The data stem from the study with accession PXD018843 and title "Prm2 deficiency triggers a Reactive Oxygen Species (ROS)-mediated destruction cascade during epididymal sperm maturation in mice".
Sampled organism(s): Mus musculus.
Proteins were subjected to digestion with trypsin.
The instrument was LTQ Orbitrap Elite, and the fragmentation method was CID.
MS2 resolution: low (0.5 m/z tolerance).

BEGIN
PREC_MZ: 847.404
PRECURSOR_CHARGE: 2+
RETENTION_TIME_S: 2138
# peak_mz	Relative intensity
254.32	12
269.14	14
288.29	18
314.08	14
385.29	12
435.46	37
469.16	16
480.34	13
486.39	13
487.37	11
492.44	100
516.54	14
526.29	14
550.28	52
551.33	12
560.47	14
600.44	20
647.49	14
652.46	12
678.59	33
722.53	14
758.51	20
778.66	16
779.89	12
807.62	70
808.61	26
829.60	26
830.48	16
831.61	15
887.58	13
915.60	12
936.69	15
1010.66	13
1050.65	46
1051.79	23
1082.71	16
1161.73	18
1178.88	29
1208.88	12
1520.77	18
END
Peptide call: AITTEQNEEQDFIR (firm)
Mods: none
Elemental formula: C71H112N20O28
Intensity explained: 50%
Bond coverage: 8 of 13
Protein match: Testis-expressed protein 44 (Tex44, Q9DA60)
Observed mass: 1692.793 Da
Fragment annotation:
| m/z | ion |
|---|---|
| 288.29 | y2 |
| 435.46 | y3 |
| 550.28 | y4 |
| 678.59 | y5 |
| 807.62 | y6 |
| 936.69 | y7 |
| 469.16 | y7++ |
| 1050.65 | y8 |
| 1178.88 | y9 |
| 516.54 | b5 |
| 758.51 | b7 |
| 887.58 | b8 |
| 1161.73 | y9-NH3 |
| 551.33 | y4 13C |
| 808.61 | y6 13C |
| 1051.79 | y8 13C |